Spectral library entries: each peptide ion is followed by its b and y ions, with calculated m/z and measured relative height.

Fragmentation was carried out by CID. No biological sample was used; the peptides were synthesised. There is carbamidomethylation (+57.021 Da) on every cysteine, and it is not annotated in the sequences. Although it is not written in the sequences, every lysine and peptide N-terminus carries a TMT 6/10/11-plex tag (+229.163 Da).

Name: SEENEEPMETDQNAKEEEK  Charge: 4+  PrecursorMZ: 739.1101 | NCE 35
376.2757 7 y1
446.2448 2 b2
505.3183 10 y2
516.9472 1 y9 3+
550.6298 4 y10 3+
560.8344 11 y5 2+
575.2874 4 b3
593.6439 1 y11 3+
596.3529 6 y6 2+
634.3609 9 y3
653.3744 10 y7 2+
669.6750 100 y13 3+
689.3303 11 b4
712.6892 7 y14 3+
717.4036 26 y8 2+
763.4035 5 y4
774.9171 11 y9 2+
818.3729 9 b5
825.4410 20 y10 2+
889.9623 10 y11 2+
947.4155 45 b6
955.4825 5 y12 2+
1004.0089 33 y13 2+
1096.0149 3 b15 2+
1175.5088 2 b8
1304.5514 2 b9
1319.1155 1 y18 2+

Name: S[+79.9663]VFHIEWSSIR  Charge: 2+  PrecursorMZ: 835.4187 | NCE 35
288.2030 3 y2
375.2350 4 y3
397.1686 7 b1
462.2671 8 y4
496.2370 1 b2
511.7491 2 b6 2+
514.2696 2 y8 2+
587.8038 2 y9 2+
604.7888 2 b7 2+
637.3380 2 y10 2+
643.3054 17 b3
648.3464 47 y5
691.8208 4 b9 2+
748.3629 4 b10 2+
777.3890 100 y6
780.3643 11 b4
890.4730 21 y7
893.4484 11 b5
1022.4910 16 b6
1027.5320 31 y8
1174.6003 30 y9
1208.5703 4 b7
1273.6688 21 y10
1295.6023 1 b8
1495.7184 3 b10

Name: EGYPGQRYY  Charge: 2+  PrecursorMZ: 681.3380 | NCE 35
345.1445 7 y2
359.2128 23 b1
416.2343 18 b2
501.2456 5 y3
502.2352 2 y8 2+
509.2694 100 b7 2+
579.2976 95 b3
590.8011 36 b8 2+
629.3042 3 y4
686.3256 2 y5
733.3718 8 b5
783.3784 64 y6
861.4304 19 b6
946.4418 7 y7
1003.4632 48 y8
1017.5315 3 b7

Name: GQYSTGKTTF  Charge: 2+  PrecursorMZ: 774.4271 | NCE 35
287.1917 15 b1
415.2502 40 b2
578.3136 36 b3
590.8400 100 b7 2+
641.3638 66 b8 2+
665.3456 31 b4
691.8876 64 b9 2+
725.4395 10 y4
766.3933 21 b5
782.4610 26 y5
823.4147 9 b6
883.5087 35 y6
970.5406 62 y7
1133.6040 49 y8
1180.6726 2 b7
1261.6626 12 y9

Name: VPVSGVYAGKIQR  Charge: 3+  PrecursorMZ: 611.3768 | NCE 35
175.1190 1 y1
329.2386 14 b1
415.7741 1 y5 2+
416.2616 1 y3
451.2927 2 y6 2+
525.3598 1 b3
532.8243 5 y7 2+
654.3853 5 y10 2+
669.4133 5 b5
703.9195 2 y11 2+
708.9344 3 b10 2+
752.4459 100 y12 2+
765.4764 3 b11 2+
768.4817 6 b6
829.5057 13 b12 2+
830.5410 8 y5
901.5781 2 y6
1064.6414 3 y7

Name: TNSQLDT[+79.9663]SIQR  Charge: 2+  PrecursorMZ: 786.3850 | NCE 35
303.1775 8 y2
331.2179 10 b1
342.6574 4 y5 2+
400.1709 2 y6 2+
416.2616 10 y3
445.2608 7 b2
456.7130 1 y7 2+
503.2936 93 y4
520.7422 3 y8 2+
532.2928 11 b3
564.2582 5 y9 2+
621.2797 6 y10 2+
660.3514 15 b4
684.3076 28 y5
773.4355 13 b5
799.3346 2 y6
888.4624 100 b6
912.4186 9 y7
1040.4772 6 y8
1069.4764 5 b7
1127.5093 5 y9
1241.5521 8 y10
1269.5925 3 b9
1397.6511 10 b10

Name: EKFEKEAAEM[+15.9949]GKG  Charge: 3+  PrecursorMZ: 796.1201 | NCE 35
697.8893 1 y9 2+
739.9448 3 b6 2+
775.4633 100 b7 2+
810.9819 1 b8 2+
875.5032 3 b9 2+

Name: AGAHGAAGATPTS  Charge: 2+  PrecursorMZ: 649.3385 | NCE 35
207.0975 2 y2
301.2073 2 b1
304.1503 64 y3
347.6953 9 b6 2+
383.2139 11 b7 2+
405.1980 18 y4
411.7246 18 b8 2+
429.2659 4 b3
447.2432 27 b9 2+
470.7278 3 y11 2+
476.2351 9 y5
497.7670 57 b10 2+
499.2385 4 y12 2+
533.2566 8 y6
546.2934 12 b11 2+
566.3248 19 b4
596.8173 56 b12 2+
604.2937 13 y7
623.3463 9 b5
675.3308 2 y8
694.3834 22 b6
732.3522 6 y9
765.4205 16 b7
822.4420 5 b8
869.4112 3 y10
893.4791 37 b9
994.5267 100 b10
997.4697 1 y12

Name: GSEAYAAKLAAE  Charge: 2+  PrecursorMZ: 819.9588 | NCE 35
287.1917 3 b1
374.2237 5 b2
503.2663 21 b3
574.3034 16 b4
618.8531 98 b8 2+
633.3506 1 y10 2+
675.3951 100 b9 2+
676.8666 16 y11 2+
710.9136 75 b10 2+
737.3668 20 b5
746.4322 91 b11 2+
760.4766 12 y5
808.4039 9 b6
831.5137 10 y6
879.4410 12 b7
902.5508 16 y7
1065.6141 11 y8
1136.6512 13 y9
1236.6989 1 b8
1265.6938 5 y10
1352.7260 3 y11

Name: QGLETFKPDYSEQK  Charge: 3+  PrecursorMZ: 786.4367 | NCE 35
358.2288 4 b1
376.2757 4 y1
415.2502 3 b2
504.3343 7 y2
528.3343 4 b3
631.8791 35 b7 2+
633.3769 6 y3
657.3769 8 b4
720.4089 6 y4
726.9086 4 y8 2+
737.9189 100 b9 2+
758.4246 3 b5
800.4427 3 y9 2+
819.4506 4 b10 2+
850.9666 14 y10 2+
862.9666 2 b11 2+
883.4723 47 y5
905.4930 5 b6
915.4879 5 y11 2+
927.4879 10 b12 2+
972.0300 2 y12 2+
991.5172 6 b13 2+
998.4992 2 y6
1000.5406 20 y13 2+
1095.5520 24 y7
1262.7509 2 b7
1474.8306 1 b9

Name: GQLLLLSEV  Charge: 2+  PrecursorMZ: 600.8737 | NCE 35
247.1288 8 y2
334.1609 36 y3
415.2502 5 b2
447.2449 23 y4
528.3343 31 b3
560.3290 26 y5
641.4184 26 b4
673.4131 3 y6
754.5024 46 b5
786.4971 5 y7
867.5865 100 b6
954.6185 31 b7
1083.6611 3 b8

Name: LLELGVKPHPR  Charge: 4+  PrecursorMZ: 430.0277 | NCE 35
175.1190 2 y1
205.1190 2 y3 2+
253.6453 25 y4 2+
272.1717 12 y2
288.5186 6 y5 3+
321.5414 4 y6 3+
340.5486 27 y7 3+
343.2543 10 b1
409.2306 5 y3
421.2574 3 y9 3+
432.2743 1 y5 2+
456.3383 27 b2
458.9521 2 y10 3+
481.8085 20 y6 2+
482.6463 17 b9 3+
506.2834 74 y4
510.3192 100 y7 2+
514.9973 28 b10 3+
566.8613 49 y8 2+
585.3809 96 b3
606.4100 41 b7 2+
631.3826 4 y9 2+
698.4650 9 b4
755.4865 24 b5
854.5549 1 b6

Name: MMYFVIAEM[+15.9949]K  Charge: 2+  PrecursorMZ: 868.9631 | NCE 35
361.2107 33 b1
376.2757 29 y1
492.2512 47 b2
523.3112 22 y2
541.8095 1 y7 2+
623.3412 15 y8 2+
652.3537 35 y3
655.3145 49 b3
688.8614 3 y9 2+
723.3909 46 y4
802.3829 100 b4
901.4514 80 b5
935.5433 24 y6
1014.5354 59 b6
1082.6117 28 y7
1085.5725 34 b7
1214.6151 38 b8
1245.6750 49 y8
1361.6505 22 b9
1376.7156 12 y9

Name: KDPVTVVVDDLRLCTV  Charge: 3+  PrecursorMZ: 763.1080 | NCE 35
294.2177 2 b1 2+
351.7312 100 b2 2+
379.1646 1 y3
400.2575 2 b3 2+
449.7917 16 b4 2+
492.2487 8 y4
500.3156 14 b5 2+
545.7817 4 y9 2+
549.8498 34 b6 2+
587.4281 2 b1
595.3159 1 y10 2+
599.3840 59 b7 2+
644.8501 4 y11 2+
648.3497 9 y5
648.9182 24 b8 2+
695.3740 2 y12 2+
702.4550 15 b2
706.4317 26 b9 2+
744.9081 3 y13 2+
820.4872 1 b11 2+
876.4608 14 y7
898.5762 8 b4
955.0798 5 b13 2+
991.4877 15 y8
999.6239 2 b5
1035.0951 6 b14 2+
1085.6189 3 b15 2+
1090.5562 19 y9
1098.6923 2 b6
1189.6245 9 y10
1197.7607 1 b7
1288.6930 5 y11
1389.7406 3 y12
1585.8618 25 y14